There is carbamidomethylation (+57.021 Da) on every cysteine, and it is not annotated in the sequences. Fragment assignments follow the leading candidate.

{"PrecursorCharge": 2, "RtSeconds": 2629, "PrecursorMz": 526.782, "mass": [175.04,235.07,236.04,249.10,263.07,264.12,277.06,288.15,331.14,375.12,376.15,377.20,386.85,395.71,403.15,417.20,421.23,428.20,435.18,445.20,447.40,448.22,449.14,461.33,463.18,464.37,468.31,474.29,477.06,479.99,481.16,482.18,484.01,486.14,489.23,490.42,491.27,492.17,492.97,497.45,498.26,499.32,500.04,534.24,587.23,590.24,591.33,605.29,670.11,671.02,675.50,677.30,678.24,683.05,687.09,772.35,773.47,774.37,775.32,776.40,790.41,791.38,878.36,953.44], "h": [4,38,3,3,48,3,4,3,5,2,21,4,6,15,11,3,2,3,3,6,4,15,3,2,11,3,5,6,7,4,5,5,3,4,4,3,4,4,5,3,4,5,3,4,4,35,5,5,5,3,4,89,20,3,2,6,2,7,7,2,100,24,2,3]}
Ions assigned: y_1 (175.04), y_2 (288.15), y_3 (448.22), y_5 (590.24), y_6 (677.30), y_7 (790.41), y_7(2+) (395.71), y_8 (953.44), b_2 (263.07), b_3 (376.15), b_4 (463.18), b_5 (534.24), b_6 (605.29), b_8 (878.36), y_7-H2O (772.35), b_4-H2O (445.20), b_6-H2O (587.23), a_2 (235.07), a_4 (435.18), b_3 13C (377.20), y_3 13C (449.14), b_4 13C (464.37), y_5 13C (591.33), y_6 13C (678.24), y_7-H2O 13C (773.47), y_7 13C (791.38)
Candidate: VYLSAACLR
Certainty: high
Runners-up: none
Modified residues: only the fixed ones | Chemical formula: C46H77N13O13S | Share of listed intensity explained: 75% | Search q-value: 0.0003 | Protein match: Aminoglycoside phosphotransferase domain-containing protein (TCDM_08893, V5BFW1) | Residues: 770-778 | Organism: Trypanosoma cruzi | Measured neutral mass: 1051.549 Da | Order not shown by the fragments: none

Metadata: organism=Trypanosoma cruzi Dm28c. The sample: strain: Dm28c; treatment: pull-down bait TcSub2. Digestion protease: trypsin. The experiment used LTQ Orbitrap XL ETD as its mass spectrometer. Fragments were measured at unit resolution, so match them within 0.5 m/z.